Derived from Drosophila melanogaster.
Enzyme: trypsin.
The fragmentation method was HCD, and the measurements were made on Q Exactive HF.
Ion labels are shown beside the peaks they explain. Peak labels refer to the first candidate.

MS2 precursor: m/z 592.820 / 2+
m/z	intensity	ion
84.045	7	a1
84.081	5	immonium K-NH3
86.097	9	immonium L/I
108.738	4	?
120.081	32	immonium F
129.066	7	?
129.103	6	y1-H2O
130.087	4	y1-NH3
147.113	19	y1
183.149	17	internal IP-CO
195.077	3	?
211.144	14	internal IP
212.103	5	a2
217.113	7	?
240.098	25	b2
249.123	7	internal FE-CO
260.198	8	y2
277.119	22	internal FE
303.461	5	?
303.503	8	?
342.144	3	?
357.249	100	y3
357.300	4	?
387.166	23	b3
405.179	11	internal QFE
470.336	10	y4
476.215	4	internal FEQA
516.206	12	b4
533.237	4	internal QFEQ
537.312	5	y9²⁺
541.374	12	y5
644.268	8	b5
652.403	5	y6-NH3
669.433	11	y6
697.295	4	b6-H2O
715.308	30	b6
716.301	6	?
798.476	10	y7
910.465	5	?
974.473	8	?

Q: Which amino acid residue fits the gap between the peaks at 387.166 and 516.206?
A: For a gap of 129.040, the match is glutamate (E), with residue mass 129.043.

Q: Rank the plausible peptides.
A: [-17.0265]-QQFEQAIPLK
P(correct): 99%

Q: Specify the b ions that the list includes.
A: b2, b3, b4, b5 and b6.

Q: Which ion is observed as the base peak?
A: The peak at m/z 357.249 comes from y3, that is, the last 3 residues (PLK), charge 1+.

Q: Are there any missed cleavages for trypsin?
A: Zero.